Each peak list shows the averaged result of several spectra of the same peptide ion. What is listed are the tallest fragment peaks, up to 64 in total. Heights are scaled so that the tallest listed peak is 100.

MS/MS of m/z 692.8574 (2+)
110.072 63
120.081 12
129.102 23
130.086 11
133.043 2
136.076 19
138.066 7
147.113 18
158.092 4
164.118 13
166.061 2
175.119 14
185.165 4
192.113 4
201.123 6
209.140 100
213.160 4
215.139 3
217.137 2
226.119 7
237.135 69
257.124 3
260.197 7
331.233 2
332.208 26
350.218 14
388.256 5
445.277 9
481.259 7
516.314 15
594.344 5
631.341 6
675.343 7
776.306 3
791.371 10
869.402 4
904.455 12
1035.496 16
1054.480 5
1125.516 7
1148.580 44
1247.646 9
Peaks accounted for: 147.113: y1 +K, 260.197: y2 +I, 331.233: y3 +A, 388.256: y4 +G, 445.277: y5 +G, 516.314: y6 +A, 631.341: y7 +D, 791.371: y8 +C[Carbamidomethyl], 904.455: y9 +L, 1035.496: y10 +M, 1148.580: y11 +L, 1247.646: y12 +V, 237.135: b2 +HV, 350.218: b3 +L, 481.259: b4 +M, 594.344: b5 +L, 869.402: b7 +C[Carbamidomethyl]D, 1054.480: b10 +AGG, 1125.516: b11 +A, 129.102: y1-H2O, 130.086: y1-NH3, 332.208: b3-H2O, 209.140: a2, 185.165: VL-CO internal, 213.160: VL internal, 257.124: AGGA internal, 110.072: imm(H), 133.043: imm(C(cam))
Putative IDs:
#1 HVLMLC[Carbamidomethyl]DAGGAIK (confidence 99%)
Elemental formula: C59H101N17O17S2
Theoretical neutral mass: 1383.7003 Da
Cleavages seen: 12 of 12
Protein match: Signal transduction protein PmrD (pmrD, P37590)
Position in protein: 17-29
Order not fixed by the main ion series: none

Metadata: This sample is of Escherichia coli origin. Peptides were fragmented with HCD.